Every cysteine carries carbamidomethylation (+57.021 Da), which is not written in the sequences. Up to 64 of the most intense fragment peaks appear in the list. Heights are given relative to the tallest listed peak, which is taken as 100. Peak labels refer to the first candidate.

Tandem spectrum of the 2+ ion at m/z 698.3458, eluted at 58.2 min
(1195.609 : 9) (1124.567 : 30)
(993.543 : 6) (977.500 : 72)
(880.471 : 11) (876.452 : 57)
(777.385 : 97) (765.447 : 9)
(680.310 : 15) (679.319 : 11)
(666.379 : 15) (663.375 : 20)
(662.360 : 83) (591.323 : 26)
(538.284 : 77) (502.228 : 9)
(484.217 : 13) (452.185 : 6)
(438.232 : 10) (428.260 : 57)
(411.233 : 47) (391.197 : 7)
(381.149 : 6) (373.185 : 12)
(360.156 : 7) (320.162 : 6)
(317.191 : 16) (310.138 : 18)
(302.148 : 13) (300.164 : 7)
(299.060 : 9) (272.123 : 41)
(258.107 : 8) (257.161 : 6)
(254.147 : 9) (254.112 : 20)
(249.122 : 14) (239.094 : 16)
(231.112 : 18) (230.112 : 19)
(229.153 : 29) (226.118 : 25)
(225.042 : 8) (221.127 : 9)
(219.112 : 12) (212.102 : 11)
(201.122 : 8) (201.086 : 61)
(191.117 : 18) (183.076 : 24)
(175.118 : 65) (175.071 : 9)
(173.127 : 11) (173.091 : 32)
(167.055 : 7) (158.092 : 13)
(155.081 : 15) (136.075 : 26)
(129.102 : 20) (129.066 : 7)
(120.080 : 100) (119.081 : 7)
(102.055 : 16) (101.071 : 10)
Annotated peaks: 102.055 [a1] | 120.080 [Imm-F] | 136.075 [Imm-Y] | 155.081 [internal PG] | 158.092 [y1-NH3] | 173.091 [a2] | 173.127 [internal TV-CO] | 175.118 [y1] | 183.076 [b2-H2O] | 191.117 [internal AF-CO] | 201.086 [b2] | 201.122 [internal TV] | 219.112 [internal AF] | 221.127 [internal FT-CO] | 231.112 [internal FT-H2O] | 249.122 [internal FT] | 254.112 [b3-H2O] | 254.147 [internal PGV] | 257.161 [y2-NH3] | 272.123 [b3] | 391.197 [internal AAFT] | 411.233 [y4-NH3] | 428.260 [y4] | 502.228 [b5-H2O] | 591.323 [y5] | 662.360 [y6] | 777.385 [y7] | 876.452 [y8] | 977.500 [y9] | 1124.567 [y10] | 1195.609 [y11]
What it could be:
#1 EAAFTVDAYPGVR (near certain)
Mods: none
Precursor error: -4.3 ppm
Share of listed intensity explained: 69%
Bond coverage: 9 of 12
Protein match: Putative Efflux transporter, RND family, MFP subunit, Macrolide-specific efflux protein (macA, A0A0K2G941)
Residues: 240-252
Protein's organism: Nitrospira moscoviensis
Observed mass: 1394.677 Da
Stretches of unproven order: E1-A2, P10-V12

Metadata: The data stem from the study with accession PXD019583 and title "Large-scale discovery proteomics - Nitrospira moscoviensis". Organism(s): Nitrospira moscoviensis. Sample details: run type: fraction series; strain: M-1; genome: NZ_CP011801.1; material: cells; medium: NOB mineral salts medium with nitrite; setting: membrane bioreactor, steady state; extract: soluble protein fraction, high pH reversed-phase fractionated; fraction: high pH fraction 3. The proteins underwent trypsin digestion. Instrument for these spectra: Q Exactive.